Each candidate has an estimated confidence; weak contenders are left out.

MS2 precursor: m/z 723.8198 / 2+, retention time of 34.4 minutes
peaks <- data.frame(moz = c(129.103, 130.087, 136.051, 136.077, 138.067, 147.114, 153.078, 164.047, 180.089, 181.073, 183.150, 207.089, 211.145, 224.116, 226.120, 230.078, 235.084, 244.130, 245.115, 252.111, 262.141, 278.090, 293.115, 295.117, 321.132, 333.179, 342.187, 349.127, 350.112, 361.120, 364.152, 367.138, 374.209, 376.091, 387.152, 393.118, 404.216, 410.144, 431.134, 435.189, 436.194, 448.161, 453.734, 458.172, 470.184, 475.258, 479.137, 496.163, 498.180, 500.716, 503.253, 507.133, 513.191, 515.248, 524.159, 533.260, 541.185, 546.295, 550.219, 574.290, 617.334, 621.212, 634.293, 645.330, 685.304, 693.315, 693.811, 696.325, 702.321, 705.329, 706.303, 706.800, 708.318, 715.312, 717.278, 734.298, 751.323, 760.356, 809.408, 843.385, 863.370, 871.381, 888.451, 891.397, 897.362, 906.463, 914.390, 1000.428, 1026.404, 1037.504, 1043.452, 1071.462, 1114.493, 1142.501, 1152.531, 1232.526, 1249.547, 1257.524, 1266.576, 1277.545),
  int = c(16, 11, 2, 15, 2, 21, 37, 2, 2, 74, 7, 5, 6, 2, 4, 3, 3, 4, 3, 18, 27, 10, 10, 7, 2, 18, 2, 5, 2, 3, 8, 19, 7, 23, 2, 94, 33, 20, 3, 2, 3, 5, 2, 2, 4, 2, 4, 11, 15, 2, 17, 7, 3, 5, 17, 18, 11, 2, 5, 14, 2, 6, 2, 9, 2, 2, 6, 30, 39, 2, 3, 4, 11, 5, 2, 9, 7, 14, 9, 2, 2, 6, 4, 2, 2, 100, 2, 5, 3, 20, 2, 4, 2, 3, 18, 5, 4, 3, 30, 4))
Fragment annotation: y8+ (906.463), b3-NH3+ (393.118), b1+ (181.073), a1+ (153.078), y4+ (404.216), y6+ (696.325), y11+ (1266.576), y2+ (262.141), y1+ (147.114), y9+ (1037.504), b3+ (410.144), y3+ (333.179), y5+ (533.260), y10+ (1152.531), b4-NH3+ (524.159), int PIYE (503.253), y1-H2O+ (129.103), immonium Y (136.077), int PIYEA (574.290), y1-NH3+ (130.087), b4+ (541.185), int YE (293.115), b2-NH3+ (278.090), b6-NH3+ (734.298), y7+ (809.408), int PIYEAA (645.330), int YEA (364.152), int PI-CO (183.150), b6+ (751.323), int PIY (374.209), b2+ (295.117), int PI (211.145), b5-NH3+ (621.212), y5-H2O+ (515.248), precursor-NH3++ (715.312), y11-NH3+ (1249.547), y2-H2O+ (244.130), y8-H2O+ (888.451), int ND (230.078), a4+ (513.191), y2-NH3+ (245.115), b8-NH3+ (1026.404), int NDM (361.120), b7-NH3+ (897.362), b7+ (914.390), int YEAA (435.189), int NDMP (458.172), y8++ (453.734), int MPI (342.187), int EAAD (387.152)
Likeliest peptide: [+43.0058]-HNDMPIYEAADK (90%)
Mods: carbamylation on the N-terminus; Elemental formula: C61H91N17O22S; Precursor mass error: +0.4 ppm; Intensity explained: 74%; Bonds covered: 11 of 11; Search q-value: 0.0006

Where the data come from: Digestion enzyme: trypsin. The measurements used Orbitrap Exploris 480 as the mass spectrometer and HCD for fragmentation.